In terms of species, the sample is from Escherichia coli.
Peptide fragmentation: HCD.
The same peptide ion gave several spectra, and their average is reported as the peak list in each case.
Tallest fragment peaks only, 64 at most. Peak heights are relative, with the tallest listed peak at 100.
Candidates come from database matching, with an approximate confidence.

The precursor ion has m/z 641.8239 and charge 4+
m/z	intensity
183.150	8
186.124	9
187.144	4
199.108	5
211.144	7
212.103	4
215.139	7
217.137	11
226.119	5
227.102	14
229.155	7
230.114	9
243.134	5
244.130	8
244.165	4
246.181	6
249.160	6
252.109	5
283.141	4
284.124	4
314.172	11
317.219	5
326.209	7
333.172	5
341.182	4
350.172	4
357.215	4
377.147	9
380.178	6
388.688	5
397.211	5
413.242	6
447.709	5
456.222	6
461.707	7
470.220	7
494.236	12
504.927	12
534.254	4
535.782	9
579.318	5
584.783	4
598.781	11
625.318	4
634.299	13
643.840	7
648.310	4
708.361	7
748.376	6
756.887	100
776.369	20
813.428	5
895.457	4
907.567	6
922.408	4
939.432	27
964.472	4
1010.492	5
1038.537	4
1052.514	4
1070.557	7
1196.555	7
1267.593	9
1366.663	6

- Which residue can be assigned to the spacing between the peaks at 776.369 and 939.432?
  The interval measures 163.063 and matches tyrosine (Y), residue mass 163.063.

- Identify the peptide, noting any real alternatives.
    LEHNPGQYIPEELRQAGEGEAVK, probability 0.99

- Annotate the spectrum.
  246.181 y2+ +VK
317.219 y3+ +A
579.318 y11++
643.840 y12++ +E
708.361 y13++ +E
756.887 y14++ +P
504.927 y14+++
813.428 y15++ +I
243.134 b2+ +LE
494.236 b4+ +HN
648.310 b6+ +PG
776.369 b7+ +Q
388.688 b7++
939.432 b8+ +Y
470.220 b8++
1052.514 b9+ +I
229.155 y2-NH3+
748.376 y14-NH3++
922.408 b8-NH3+
461.707 b8-NH3++
215.139 a2+
183.150 internal IP-CO
199.108 internal PE-CO
211.144 internal IP
212.103 internal NP
227.102 internal PE
252.109 internal HN
283.141 internal PGQ

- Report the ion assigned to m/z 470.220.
  The signal at m/z 470.220 is annotated b8++: the first 8 residues (LEHNPGQY), charge 2+.

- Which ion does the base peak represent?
  The signal at m/z 756.887 is annotated y14++: the last 14 residues (PEELRQAGEGEAVK), charge 2+.

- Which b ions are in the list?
  b2, b4, b6, b7, b8 and b9.

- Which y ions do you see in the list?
  y2, y3, y11, y12, y13, y14 and y15.